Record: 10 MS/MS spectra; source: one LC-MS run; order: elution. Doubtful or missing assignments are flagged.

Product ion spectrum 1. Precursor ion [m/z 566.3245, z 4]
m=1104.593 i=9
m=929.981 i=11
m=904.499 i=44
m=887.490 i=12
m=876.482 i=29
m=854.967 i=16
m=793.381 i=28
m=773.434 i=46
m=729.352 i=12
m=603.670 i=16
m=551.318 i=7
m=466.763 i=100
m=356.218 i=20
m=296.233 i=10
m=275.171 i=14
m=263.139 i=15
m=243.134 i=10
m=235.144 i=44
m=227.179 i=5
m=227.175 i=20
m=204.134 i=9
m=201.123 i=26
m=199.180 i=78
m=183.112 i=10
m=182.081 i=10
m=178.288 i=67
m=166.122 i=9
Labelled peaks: none
Best candidate: no reliable match

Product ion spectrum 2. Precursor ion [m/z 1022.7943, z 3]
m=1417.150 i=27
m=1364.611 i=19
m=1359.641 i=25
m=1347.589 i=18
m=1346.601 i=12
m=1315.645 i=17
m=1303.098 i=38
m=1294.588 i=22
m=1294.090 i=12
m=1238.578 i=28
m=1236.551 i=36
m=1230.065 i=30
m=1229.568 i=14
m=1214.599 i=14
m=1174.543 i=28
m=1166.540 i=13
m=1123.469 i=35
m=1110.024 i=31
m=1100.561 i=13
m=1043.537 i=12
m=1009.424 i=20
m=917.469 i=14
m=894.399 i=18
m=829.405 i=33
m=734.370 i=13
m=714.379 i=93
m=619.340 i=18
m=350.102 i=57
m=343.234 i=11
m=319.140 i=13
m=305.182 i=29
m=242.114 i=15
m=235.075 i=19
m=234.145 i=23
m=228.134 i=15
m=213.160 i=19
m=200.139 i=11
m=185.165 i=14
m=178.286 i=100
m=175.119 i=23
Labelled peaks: none
Best candidate: unidentified

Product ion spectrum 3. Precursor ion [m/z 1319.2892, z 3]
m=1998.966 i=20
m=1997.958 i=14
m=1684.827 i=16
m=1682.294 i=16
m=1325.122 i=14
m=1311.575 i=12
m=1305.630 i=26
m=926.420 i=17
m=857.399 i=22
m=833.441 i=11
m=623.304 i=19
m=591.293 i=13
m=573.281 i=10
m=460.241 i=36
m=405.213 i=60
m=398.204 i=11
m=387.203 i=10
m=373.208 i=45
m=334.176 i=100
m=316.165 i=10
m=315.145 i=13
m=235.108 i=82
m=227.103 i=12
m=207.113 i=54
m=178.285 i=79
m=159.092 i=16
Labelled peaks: none
Best candidate: no confident match

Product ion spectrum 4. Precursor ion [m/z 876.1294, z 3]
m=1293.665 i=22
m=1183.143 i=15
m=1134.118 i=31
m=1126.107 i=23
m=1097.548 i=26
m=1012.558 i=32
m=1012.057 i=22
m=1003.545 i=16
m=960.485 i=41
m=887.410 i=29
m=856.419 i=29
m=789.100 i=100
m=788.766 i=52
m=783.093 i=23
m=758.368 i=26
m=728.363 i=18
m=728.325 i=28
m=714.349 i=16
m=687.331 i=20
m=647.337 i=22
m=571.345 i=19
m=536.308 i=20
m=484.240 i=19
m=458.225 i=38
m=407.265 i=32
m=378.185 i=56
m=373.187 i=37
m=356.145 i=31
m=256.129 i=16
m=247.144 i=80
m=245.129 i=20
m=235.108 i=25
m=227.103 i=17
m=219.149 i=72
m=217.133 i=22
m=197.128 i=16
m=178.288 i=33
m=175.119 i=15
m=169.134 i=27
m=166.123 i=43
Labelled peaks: none
Best candidate: unknown

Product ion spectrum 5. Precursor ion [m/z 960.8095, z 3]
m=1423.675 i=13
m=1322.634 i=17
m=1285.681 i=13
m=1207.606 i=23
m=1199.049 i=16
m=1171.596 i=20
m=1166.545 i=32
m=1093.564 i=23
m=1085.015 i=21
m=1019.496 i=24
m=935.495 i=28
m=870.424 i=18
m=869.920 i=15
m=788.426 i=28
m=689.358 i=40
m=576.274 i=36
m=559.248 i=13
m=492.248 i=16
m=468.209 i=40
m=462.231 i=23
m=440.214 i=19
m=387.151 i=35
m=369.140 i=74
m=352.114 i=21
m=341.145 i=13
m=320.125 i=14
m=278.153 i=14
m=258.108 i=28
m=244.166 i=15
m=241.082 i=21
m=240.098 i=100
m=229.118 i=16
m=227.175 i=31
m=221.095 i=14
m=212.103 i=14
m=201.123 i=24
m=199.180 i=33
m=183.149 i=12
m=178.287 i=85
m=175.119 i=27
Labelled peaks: none
Best candidate: unknown

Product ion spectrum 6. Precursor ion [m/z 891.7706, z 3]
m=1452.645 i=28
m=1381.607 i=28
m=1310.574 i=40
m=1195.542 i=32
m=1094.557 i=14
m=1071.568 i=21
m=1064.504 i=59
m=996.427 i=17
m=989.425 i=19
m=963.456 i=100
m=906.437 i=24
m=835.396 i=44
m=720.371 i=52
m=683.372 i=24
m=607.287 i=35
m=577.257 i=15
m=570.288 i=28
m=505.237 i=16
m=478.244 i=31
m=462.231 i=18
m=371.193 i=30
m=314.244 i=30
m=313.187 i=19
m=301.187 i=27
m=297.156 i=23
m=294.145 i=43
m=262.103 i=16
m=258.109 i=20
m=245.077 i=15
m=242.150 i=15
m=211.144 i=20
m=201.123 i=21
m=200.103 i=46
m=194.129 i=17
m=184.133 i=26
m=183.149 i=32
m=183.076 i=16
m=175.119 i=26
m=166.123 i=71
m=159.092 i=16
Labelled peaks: none
Best candidate: no confident match

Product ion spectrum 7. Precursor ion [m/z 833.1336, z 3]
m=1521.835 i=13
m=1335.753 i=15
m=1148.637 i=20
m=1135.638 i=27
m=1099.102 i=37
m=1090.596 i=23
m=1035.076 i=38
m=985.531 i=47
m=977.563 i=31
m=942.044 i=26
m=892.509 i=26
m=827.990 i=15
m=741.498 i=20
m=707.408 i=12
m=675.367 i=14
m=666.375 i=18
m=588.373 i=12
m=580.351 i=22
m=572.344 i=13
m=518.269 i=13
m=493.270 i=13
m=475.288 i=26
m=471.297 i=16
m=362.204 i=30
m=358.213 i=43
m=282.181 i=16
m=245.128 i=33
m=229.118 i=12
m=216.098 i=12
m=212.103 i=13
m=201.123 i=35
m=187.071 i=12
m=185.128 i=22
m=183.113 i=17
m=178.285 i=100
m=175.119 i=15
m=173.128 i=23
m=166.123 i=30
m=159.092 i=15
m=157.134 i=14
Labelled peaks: none
Best candidate: unassigned

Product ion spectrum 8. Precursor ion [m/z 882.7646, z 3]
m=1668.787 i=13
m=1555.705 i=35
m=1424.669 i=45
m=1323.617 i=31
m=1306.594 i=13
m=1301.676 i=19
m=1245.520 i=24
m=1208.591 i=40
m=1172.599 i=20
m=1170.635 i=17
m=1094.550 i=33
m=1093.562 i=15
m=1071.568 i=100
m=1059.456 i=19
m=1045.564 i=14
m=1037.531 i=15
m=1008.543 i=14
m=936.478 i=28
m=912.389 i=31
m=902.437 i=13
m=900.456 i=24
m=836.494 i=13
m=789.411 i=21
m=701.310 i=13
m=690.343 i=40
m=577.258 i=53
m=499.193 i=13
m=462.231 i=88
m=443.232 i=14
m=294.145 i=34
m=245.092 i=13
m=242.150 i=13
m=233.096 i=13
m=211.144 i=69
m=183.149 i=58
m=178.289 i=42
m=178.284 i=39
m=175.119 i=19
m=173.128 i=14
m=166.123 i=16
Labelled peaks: none
Best candidate: unidentified

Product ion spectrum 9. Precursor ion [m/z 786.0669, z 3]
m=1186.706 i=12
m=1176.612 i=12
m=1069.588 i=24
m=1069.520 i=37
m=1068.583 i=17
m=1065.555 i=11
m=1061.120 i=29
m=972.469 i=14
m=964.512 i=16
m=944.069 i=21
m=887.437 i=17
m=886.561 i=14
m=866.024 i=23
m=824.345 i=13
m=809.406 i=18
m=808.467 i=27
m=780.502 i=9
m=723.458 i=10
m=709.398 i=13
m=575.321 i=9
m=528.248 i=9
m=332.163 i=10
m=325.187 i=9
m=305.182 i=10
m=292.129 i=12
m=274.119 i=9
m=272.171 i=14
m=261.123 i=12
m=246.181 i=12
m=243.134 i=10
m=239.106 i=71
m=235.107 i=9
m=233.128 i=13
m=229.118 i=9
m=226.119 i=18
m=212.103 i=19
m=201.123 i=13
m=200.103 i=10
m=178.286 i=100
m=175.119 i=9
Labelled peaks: none
Best candidate: unassigned

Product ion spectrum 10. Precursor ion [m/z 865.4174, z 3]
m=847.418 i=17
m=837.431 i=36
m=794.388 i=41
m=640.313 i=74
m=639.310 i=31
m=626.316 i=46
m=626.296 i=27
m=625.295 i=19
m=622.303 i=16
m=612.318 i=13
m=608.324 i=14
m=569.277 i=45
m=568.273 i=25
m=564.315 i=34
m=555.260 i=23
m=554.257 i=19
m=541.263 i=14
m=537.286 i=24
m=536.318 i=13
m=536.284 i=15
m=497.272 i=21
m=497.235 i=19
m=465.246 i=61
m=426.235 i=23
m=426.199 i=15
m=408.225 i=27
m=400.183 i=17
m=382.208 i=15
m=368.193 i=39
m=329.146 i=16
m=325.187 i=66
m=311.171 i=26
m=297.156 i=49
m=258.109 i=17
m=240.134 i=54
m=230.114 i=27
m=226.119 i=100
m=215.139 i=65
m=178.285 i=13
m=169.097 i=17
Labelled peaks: none
Best candidate: unknown

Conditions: Taxonomy: Escherichia coli. Enzymatic digestion was performed using trypsin. Mass spectrometer: Orbitrap Fusion Lumos.